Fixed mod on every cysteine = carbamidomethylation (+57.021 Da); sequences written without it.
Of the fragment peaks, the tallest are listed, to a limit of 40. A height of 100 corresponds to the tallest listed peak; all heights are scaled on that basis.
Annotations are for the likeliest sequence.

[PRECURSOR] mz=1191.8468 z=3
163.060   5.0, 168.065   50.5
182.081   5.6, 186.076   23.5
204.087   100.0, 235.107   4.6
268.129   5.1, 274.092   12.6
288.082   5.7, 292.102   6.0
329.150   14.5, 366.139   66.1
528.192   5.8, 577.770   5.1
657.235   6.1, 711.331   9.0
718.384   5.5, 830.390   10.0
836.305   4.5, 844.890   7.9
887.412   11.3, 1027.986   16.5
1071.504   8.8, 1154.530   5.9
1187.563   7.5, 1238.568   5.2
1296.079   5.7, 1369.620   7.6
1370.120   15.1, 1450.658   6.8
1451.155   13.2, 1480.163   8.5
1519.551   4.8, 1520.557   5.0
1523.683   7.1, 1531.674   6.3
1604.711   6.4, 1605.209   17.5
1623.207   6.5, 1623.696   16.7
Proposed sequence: none found
Neutral mass: 3572.519 Da

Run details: The digest was prepared with trypsin. Note that fragmentation was by HCD.